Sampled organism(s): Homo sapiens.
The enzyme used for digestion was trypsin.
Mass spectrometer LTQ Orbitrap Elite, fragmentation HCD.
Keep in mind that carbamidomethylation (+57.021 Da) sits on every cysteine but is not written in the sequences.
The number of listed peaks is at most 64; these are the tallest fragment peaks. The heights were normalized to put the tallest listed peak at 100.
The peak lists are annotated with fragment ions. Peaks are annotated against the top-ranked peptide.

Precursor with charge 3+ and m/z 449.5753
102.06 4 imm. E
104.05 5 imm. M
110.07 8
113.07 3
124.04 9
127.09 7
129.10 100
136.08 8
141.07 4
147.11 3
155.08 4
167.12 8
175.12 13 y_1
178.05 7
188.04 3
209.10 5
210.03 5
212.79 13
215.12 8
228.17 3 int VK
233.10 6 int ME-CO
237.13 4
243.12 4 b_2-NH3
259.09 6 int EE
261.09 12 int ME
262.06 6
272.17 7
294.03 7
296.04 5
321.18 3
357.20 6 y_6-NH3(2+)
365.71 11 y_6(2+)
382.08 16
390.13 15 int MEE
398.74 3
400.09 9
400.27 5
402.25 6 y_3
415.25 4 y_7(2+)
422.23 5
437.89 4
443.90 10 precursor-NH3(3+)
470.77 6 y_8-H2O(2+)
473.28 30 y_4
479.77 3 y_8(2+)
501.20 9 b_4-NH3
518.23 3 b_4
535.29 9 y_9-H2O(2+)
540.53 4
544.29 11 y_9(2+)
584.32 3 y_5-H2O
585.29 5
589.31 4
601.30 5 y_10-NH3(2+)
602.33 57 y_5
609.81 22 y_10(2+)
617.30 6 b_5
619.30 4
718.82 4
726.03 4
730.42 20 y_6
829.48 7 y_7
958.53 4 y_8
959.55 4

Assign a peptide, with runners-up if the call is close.
KMEEVKEANIR 99%

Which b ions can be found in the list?
b4 and b5.